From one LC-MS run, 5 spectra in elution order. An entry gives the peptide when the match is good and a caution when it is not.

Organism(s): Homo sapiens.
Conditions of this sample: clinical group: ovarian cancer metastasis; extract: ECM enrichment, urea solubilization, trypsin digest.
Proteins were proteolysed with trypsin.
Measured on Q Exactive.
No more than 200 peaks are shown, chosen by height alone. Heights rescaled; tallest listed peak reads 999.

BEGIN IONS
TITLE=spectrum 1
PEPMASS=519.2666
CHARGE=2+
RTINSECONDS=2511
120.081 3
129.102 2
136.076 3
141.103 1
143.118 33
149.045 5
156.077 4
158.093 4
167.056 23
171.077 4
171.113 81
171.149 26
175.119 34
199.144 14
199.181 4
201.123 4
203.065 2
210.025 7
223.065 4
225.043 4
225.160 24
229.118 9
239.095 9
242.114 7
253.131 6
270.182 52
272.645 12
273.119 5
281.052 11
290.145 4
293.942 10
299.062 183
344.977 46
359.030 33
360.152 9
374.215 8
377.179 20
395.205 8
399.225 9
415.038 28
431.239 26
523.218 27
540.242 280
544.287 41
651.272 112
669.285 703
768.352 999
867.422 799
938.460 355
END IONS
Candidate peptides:
  VAVVQ(+0.98)YSDR (0.99)
Mods: deamidation on Q5 | Calculated monoisotopic mass: 1036.5189 Da | Neutral mass: 1036.519 Da
Fragment annotation: 136.076 = imm Y; 143.118 = a2+; 158.093 = y1-NH3+; 171.113 = b2+; 171.149 = internal VV-CO; 175.119 = y1+; 199.144 = internal VV; 201.123 = internal VQ(+0.98)-CO; 203.065 = internal SD; 229.118 = internal VQ(+0.98); 270.182 = b3+; 273.119 = y2-NH3+; 290.145 = y2+; 360.152 = y3-NH3+; 377.179 = y3+; 399.225 = internal AVVQ(+0.98); 523.218 = y4-NH3+; 540.242 = y4+; 651.272 = y5-H2O+; 669.285 = y5+; 768.352 = y6+; 867.422 = y7+; 938.460 = y8+

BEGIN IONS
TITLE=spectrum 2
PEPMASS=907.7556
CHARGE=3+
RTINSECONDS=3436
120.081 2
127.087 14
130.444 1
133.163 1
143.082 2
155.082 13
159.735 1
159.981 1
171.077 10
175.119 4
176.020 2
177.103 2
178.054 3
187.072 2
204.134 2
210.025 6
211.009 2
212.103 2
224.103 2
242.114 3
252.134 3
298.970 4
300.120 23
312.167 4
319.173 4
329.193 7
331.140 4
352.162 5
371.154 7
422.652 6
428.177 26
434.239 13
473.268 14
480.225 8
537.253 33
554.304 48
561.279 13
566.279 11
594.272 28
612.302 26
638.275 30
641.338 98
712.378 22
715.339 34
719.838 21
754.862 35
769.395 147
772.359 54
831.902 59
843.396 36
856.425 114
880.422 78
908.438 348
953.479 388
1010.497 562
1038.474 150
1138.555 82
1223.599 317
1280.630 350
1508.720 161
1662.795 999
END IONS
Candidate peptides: no peptide assigned
Neutral mass: 2720.245 Da

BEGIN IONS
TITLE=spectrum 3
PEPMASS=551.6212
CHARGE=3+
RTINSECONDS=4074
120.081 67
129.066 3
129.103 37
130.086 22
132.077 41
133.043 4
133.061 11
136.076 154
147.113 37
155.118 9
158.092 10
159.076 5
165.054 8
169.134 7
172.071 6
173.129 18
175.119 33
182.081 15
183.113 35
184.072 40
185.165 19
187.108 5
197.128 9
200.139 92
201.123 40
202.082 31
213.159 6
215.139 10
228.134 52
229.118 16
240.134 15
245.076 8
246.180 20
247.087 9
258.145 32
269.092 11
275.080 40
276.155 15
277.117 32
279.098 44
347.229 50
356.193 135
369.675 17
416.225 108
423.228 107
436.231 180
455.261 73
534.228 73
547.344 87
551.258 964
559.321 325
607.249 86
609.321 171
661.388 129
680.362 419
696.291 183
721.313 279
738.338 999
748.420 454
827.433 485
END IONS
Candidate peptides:
  NLQVYN(+0.98)ATSNSLTVK (0.90)
Mods: deamidation on N6 | Calculated monoisotopic mass: 1651.8417 Da | Neutral mass: 1651.842 Da
Fragment annotation: 129.103 = y1-H2O+; 130.086 = y1-NH3+; 136.076 = imm Y; 147.113 = y1+; 200.139 = a2+; 228.134 = b2+; 246.180 = y2+; 347.229 = y3+; 356.193 = b3+; 455.261 = b4+; 547.344 = y5+; 661.388 = y6+; 748.420 = y7+

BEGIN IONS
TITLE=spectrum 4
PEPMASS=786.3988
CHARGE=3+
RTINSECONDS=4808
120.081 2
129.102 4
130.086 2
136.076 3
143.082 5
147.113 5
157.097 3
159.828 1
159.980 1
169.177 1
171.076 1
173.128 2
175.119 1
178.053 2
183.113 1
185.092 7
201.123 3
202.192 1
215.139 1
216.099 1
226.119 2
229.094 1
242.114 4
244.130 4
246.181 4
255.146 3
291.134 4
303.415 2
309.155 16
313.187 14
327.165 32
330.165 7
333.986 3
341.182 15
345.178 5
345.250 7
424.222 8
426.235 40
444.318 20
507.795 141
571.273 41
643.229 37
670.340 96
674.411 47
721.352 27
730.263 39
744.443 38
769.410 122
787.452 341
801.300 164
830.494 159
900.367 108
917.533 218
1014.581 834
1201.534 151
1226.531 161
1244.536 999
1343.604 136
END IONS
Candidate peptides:
  (+43.01)-VTTVASHTSDSDVPSGVTEVVVK (0.35)
Neutral mass: 2356.175 Da
Fragment annotation: 129.102 = y1-H2O+; 130.086 = y1-NH3+; 143.082 = b1+; 147.113 = y1+; 157.097 = internal GV; 173.128 = y3++; 183.113 = internal TV-H2O; 185.092 = internal PS; 201.123 = internal TV; 226.119 = b2-H2O+; 242.114 = internal PSG; 244.130 = b2+; 246.181 = y2+; 327.165 = b3-H2O+; 330.165 = internal VTE; 341.182 = internal VPSG; 345.178 = b3+; 345.250 = y3+; 426.235 = b4-H2O+; 444.318 = y4+; 507.795 = y10++; 571.273 = internal PSGVTE; 674.411 = y6+; 830.494 = y8+; 917.533 = y9+; 1014.581 = y10+; 1226.531 = b12-H2O+; 1244.536 = b12+; 1343.604 = b13+

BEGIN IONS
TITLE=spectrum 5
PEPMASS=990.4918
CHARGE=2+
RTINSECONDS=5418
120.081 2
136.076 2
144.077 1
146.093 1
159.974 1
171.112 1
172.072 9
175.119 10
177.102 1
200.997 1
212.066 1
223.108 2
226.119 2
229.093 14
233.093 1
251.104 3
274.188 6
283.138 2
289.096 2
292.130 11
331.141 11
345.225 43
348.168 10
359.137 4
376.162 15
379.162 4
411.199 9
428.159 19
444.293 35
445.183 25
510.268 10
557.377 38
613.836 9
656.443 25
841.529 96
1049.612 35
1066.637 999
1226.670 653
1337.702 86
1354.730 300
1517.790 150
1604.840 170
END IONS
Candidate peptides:
  (+43.01)-QGFSYQC(+57.02)PQGQVIVAVR (0.85)
Mods: carbamylation on the N-terminus and carbamidomethylation on C7 | Calculated monoisotopic mass: 1978.9683 Da | Neutral mass: 1978.969 Da
Fragment annotation: 120.081 = imm F; 136.076 = imm Y; 144.077 = a1+; 171.112 = internal VA; 172.072 = b1+; 175.119 = y1+; 212.066 = b2-NH3+; 223.108 = internal SY-CO; 226.119 = internal PQ; 229.093 = b2+; 233.093 = internal SY-H2O; 251.104 = internal SY; 274.188 = y2+; 283.138 = internal PQG; 289.096 = internal QC(+57.02); 292.130 = internal YQ; 345.225 = y3+; 348.168 = a3+; 359.137 = b3-NH3+; 376.162 = b3+; 379.162 = internal SYQ; 411.199 = internal PQGQ; 444.293 = y4+; 445.183 = b4-H2O+; 510.268 = internal PQGQV; 557.377 = y5+; 613.836 = y11++; 656.443 = y6+; 841.529 = y8+; 1049.612 = y10-NH3+; 1066.637 = y10+; 1226.670 = y11+; 1337.702 = y12-NH3+; 1354.730 = y12+; 1517.790 = y13+